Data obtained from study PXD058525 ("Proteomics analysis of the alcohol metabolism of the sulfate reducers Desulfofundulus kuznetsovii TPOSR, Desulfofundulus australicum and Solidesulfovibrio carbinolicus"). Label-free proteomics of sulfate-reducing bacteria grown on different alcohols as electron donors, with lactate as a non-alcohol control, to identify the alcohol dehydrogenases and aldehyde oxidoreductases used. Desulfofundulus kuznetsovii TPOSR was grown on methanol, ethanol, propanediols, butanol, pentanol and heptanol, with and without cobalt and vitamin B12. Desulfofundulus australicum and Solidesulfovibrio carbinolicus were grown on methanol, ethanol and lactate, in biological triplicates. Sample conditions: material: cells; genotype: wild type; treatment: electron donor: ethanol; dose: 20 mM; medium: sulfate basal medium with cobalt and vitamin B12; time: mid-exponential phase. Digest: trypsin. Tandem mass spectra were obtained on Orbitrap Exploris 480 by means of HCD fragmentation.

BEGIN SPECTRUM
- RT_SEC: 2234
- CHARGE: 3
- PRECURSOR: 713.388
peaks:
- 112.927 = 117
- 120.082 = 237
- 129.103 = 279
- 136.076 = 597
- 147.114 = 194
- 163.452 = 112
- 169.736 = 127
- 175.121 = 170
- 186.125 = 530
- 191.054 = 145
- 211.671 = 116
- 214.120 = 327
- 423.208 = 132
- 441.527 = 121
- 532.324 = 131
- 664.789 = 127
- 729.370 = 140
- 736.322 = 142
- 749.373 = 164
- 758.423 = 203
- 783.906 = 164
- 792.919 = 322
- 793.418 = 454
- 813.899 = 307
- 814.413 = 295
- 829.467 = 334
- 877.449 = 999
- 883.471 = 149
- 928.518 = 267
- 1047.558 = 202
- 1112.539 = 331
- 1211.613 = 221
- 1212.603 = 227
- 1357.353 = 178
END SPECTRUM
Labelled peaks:
877.449  y7
136.076  immonium Y
829.467  b8
928.518  b9
758.423  b7
1047.558  y9
175.121  y1
532.324  b5
Hits:
1. HPALLPEAVYGLPELYAER - 0.90
Elemental formula: C100H152N24O28; Explained intensity: 34%; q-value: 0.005; Measured neutral mass: 2137.142 Da